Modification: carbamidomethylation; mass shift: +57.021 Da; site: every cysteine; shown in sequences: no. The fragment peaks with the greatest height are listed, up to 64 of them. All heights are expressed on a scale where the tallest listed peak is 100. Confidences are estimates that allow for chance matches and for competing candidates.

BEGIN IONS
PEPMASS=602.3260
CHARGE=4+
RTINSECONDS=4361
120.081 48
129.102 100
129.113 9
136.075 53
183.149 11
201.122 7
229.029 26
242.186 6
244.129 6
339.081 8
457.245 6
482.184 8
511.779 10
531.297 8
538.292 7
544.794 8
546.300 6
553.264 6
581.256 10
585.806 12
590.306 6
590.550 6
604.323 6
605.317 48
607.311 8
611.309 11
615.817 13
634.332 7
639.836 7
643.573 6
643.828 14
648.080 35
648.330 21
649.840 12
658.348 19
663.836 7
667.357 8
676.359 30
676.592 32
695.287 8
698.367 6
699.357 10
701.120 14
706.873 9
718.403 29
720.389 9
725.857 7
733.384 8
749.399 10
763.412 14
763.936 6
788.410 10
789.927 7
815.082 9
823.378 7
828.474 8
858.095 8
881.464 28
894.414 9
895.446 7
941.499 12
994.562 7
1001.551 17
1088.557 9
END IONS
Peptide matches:
1) KLTVSWLKDDEPLYIGNRMK	probable
Monoisotopic mass: 2405.2777 Da
Error: -1.2 ppm
Share of listed intensity explained: 38%
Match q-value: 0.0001
Protein's organism: Homo sapiens
Order not shown by the fragments: K1-L2, T3-K8, D9-E11, G16-K20
Explained peaks: y1-H2O = 129.102, immonium R = 129.113, immonium Y = 136.075, b2 = 242.186, y9++ = 546.300, y5 = 605.317, b11-NH3++ = 649.840, b11++ = 658.348, b12-NH3++ = 698.367, b12++ = 706.873, y6 = 718.403, y12++ = 725.857, b13++ = 763.412, y7 = 881.464

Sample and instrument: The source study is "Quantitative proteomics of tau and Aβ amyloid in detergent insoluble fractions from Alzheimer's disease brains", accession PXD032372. Species of origin: Homo sapiens. Proteolytic enzyme: Lys-N. Spectra from Orbitrap Eclipse, fragmentation method HCD.